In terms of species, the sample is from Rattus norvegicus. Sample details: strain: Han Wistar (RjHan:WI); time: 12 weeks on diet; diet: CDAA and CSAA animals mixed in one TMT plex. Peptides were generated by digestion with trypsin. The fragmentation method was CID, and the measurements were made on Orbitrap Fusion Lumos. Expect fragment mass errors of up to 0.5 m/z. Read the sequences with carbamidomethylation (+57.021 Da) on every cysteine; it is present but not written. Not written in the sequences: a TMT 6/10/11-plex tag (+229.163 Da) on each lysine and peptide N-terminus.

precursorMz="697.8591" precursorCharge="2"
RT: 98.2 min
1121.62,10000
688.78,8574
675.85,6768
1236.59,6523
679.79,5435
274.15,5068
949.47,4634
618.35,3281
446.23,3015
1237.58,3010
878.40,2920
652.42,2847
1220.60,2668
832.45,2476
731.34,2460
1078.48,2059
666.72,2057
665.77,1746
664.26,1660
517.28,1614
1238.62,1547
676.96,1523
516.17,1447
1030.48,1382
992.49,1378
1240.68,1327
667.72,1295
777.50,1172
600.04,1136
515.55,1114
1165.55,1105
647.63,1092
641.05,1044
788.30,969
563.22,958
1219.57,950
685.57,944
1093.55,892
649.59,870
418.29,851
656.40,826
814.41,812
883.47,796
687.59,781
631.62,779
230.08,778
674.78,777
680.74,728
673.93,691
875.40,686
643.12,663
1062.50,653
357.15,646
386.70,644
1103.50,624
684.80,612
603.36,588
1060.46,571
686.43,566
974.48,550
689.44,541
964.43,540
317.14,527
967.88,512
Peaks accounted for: 274.15 is y2, 317.14 is b1, 418.29 is a2, 446.23 is b2, 517.28 is b3, 563.22 is y4, 618.35 is b4, 664.26 is y5, 688.78 is parent-H2O++, 731.34 is b5, 777.50 is y6, 814.41 is b6-H2O, 832.45 is b6, 878.40 is y7, 949.47 is y8, 964.43 is a7, 974.48 is b7-H2O, 992.49 is b7, 1060.46 is y9-H2O, 1078.48 is y9, 1093.55 is a8, 1103.50 is b8-H2O, 1121.62 is b8, 1220.60 is b9
Rank 1: SEATLTCEVR
Reliability: secure
Mods: only the fixed ones | Molecular formula: C54[13C]4H100N15[15N]O21S | Calculated mass: 1393.7074 Da | Intensity explained: 50% | Bonds covered: 9 of 9 | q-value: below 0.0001 | Measured neutral mass: 1393.704 Da | Order taken from the database: none